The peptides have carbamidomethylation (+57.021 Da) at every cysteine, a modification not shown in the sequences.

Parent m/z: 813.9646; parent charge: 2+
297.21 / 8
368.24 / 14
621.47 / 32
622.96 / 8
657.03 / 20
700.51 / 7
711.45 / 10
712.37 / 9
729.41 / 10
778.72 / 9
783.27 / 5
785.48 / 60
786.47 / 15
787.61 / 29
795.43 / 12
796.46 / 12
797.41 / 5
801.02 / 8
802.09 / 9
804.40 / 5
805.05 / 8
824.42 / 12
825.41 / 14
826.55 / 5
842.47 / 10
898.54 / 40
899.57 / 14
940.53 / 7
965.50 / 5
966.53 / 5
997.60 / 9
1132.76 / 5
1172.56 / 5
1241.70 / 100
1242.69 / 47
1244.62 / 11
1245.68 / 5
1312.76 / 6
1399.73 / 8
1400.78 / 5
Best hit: NLSAPFVLPIETAVR (fairly high)
Mods: none; Formula: C75H123N19O21; Calculated mass: 1625.9141 Da; Intensity explained: 75%; Bond coverage: 6 of 14; Neutral mass: 1625.915 Da; Stretches of unproven order: N1-L2, P5-F6, P9-R15
Fragment annotation:
ion	m/z
b3-H2O	297.21
b4-H2O	368.24
y11++	621.47
y12++	657.03
y13++	700.51
b7-H2O	711.45
b7	729.41
y7	785.48
y7 isotope	786.47
parent-H2O++	805.05
b8-H2O	824.42
b8-NH3	825.41
b8-NH3 isotope	826.55
b8	842.47
y8	898.54
y8 isotope	899.57
y9	997.60
y11	1241.70
y11 isotope	1242.69
y12	1312.76
y13	1399.73
y13 isotope	1400.78

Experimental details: Derived from Magallana gigas. Recorded for this sample: material: gill mitochondria; extract: phosphoprotein-enriched mitochondrial proteins. Proteolysis: trypsin. Expect fragment mass errors of up to 0.5 m/z.